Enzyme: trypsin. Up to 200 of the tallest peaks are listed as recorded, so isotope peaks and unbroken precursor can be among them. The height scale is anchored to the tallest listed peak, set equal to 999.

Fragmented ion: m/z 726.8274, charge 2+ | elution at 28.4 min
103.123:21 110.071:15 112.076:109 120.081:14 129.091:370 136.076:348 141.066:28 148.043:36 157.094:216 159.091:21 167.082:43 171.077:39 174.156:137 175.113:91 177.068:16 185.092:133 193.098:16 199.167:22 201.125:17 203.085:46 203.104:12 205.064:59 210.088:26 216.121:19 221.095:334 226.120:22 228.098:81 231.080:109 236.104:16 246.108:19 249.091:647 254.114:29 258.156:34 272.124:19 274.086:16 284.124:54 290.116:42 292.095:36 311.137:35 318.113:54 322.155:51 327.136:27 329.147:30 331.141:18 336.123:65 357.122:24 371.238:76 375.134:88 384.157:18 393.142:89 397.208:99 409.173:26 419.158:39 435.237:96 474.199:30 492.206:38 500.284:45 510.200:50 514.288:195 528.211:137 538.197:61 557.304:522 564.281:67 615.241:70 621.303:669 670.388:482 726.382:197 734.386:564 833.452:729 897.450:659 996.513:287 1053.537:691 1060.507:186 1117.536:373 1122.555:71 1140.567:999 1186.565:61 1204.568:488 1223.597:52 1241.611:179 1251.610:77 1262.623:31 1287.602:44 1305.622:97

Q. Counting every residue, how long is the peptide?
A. A total of 12 residues.

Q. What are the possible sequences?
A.
1. M(+15.99)TSGYYLGEIM(+15.99)R	99%

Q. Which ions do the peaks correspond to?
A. immonium Y (136.076) | b2-CH4SO (185.092) | a2 (221.095) | TSG-H2O internal (228.098) | b2-H2O (231.080) | TSG internal (246.108) | b2 (249.091) | y2-CH4SO (258.156) | b3-CH4SO (272.124) | b3-H2O (318.113) | y2 (322.155) | YY internal (327.136) | b4-CH4SO (329.147) | b3 (336.123) | y3-CH4SO (371.238) | b4-H2O (375.134) | GYY internal (384.157) | b4 (393.142) | TSGY internal (409.173) | y3 (435.237) | b5-CH4SO (492.206) | y4-CH4SO (500.284) | b5-H2O (538.197) | y5-CH4SO (557.304) | y4 (564.281) | y5 (621.303) | y6-CH4SO (670.388) | y6 (734.386) | y7-CH4SO (833.452) | y7 (897.450) | y8-CH4SO (996.513) | y9-CH4SO (1053.537) | y8 (1060.507) | y9 (1117.536) | y10-CH4SO (1140.567) | y10-H2O (1186.565) | y10 (1204.568) | y11-CH4SO (1241.611) | y11-H2O (1287.602) | y11 (1305.622)

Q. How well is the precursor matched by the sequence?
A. With a calculated m/z of 726.8285, the error comes to -1.5 ppm.

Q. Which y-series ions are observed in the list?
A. y2, y3, y4, y5, y6, y7, y8, y9, y10 and y11.